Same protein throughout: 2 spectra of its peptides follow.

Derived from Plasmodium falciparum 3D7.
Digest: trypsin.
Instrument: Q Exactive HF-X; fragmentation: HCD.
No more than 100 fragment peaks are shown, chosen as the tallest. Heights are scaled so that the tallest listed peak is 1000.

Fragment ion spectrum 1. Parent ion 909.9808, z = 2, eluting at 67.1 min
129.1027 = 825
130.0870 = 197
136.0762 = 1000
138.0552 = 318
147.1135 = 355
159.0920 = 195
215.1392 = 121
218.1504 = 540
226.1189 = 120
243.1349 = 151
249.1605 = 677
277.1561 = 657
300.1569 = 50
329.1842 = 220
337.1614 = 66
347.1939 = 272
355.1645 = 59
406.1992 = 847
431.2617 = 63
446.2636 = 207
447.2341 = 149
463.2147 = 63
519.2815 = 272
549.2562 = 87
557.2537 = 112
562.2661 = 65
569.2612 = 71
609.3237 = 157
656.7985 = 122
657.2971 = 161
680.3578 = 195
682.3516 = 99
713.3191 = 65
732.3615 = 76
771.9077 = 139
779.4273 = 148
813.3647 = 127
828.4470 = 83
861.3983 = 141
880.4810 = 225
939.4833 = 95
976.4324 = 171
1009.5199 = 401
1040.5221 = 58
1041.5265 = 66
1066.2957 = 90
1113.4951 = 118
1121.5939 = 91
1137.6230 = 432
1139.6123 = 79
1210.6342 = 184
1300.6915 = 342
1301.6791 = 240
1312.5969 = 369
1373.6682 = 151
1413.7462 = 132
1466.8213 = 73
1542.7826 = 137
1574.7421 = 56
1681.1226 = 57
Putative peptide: YLELYKETVAYVEAK
Estimated probability: 99%
Identified fragments: 129.1027 = y1-H2O | 130.0870 = y1-NH3 | 136.0762 = imm. Y | 147.1135 = y1 | 215.1392 = LE-CO internal | 218.1504 = y2 | 243.1349 = LE internal | 249.1605 = a2 | 277.1561 = b2 | 300.1569 = VEA internal | 329.1842 = y3-H2O | 347.1939 = y3 | 406.1992 = b3 | 446.2636 = y4 | 519.2815 = b4 | 609.3237 = y5 | 680.3578 = y6 | 682.3516 = b5 | 771.9077 = y13++ | 779.4273 = y7 | 828.4470 = y14++ | 880.4810 = y8 | 939.4833 = b7 | 1009.5199 = y9 | 1040.5221 = b8 | 1041.5265 = b8 iso1 | 1121.5939 = b9-H2O | 1137.6230 = y10 | 1139.6123 = b9 | 1210.6342 = b10 | 1300.6915 = y11 | 1413.7462 = y12 | 1542.7826 = y13

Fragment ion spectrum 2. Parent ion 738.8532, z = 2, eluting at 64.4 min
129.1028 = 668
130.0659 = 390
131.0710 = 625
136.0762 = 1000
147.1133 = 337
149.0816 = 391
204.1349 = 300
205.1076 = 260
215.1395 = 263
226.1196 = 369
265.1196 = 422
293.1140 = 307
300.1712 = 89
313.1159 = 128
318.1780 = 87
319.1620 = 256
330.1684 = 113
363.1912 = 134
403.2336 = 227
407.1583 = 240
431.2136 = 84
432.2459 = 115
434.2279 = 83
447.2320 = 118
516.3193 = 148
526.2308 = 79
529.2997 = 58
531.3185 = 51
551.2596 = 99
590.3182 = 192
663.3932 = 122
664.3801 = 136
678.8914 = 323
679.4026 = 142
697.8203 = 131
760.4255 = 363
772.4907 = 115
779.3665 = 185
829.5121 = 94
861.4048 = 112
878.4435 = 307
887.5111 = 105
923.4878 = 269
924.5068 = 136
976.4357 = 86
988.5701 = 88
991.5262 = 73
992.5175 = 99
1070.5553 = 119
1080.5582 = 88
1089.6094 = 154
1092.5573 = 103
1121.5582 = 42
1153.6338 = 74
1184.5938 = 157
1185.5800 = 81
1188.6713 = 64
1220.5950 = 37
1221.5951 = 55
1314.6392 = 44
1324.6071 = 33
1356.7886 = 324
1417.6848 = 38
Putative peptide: YENFYGINITDK
Estimated probability: 99%
Identified fragments: 129.1028 = y1-H2O | 136.0762 = imm. Y | 147.1133 = y1 | 265.1196 = a2 | 293.1140 = b2 | 330.1684 = ITD internal | 363.1912 = y3 | 407.1583 = b3 | 590.3182 = y5 | 760.4255 = y7 | 923.4878 = y8 | 1070.5553 = y9 | 1184.5938 = y10
Likely interfering peptide: LGEHNIDVLEGNEQFINAAK [z=3] - 403.2336 = y4 | 516.3193 = y5 | 551.2596 = b5 | 779.3665 = b7 | 878.4435 = b8 | 991.5262 = b9 | 1220.5950 = y11

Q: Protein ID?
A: Heat shock protein 101 (PF3D7_1116800, Q8IIJ8).

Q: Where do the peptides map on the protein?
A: YENFYGINITDK (386-397), YLELYKETVAYVEAK (540-554).

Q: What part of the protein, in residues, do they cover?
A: They cover 3% of the protein, 27 of its 906 residues.